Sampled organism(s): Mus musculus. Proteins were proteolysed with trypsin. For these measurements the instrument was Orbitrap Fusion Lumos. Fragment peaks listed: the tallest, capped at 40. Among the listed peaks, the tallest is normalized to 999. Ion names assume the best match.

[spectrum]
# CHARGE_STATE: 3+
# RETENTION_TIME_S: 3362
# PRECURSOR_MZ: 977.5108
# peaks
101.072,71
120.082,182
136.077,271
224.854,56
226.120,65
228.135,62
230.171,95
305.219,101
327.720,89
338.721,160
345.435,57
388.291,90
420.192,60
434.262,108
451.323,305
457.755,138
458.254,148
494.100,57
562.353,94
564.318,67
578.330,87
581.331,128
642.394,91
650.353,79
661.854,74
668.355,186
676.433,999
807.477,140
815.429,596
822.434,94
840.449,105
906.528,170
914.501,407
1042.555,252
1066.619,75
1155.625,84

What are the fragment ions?
y1+	451.32
y3+	676.43
y3++	338.72
y4+	807.48
b1+	434.26
b2+	581.33
b3+	668.36
b4+	815.43
b5+	914.50
b6+	1042.56
b7+	1155.63
y2-NH3+	562.35
y10-NH3++	661.85
b3-H2O+	650.35
int. PQ	226.12
int. VQ	228.14
imm Q	101.07
imm F	120.08
imm Y	136.08

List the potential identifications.
1) (tmtpro)-EFSFVQLSDAYSTGSSLMPQK(tmtpro) - 99%

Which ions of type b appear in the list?
b1, b2, b3, b4, b5, b6 and b7.

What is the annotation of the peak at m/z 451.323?
The ion at m/z 451.323 is y1+, corresponding to the last residue (K), charge 1+.

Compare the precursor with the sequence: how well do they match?
Theoretical m/z 977.5082; mass error +2.6 ppm.

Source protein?
Argininosuccinate lyase (Asl, Q91YI0), residues 267 to 287.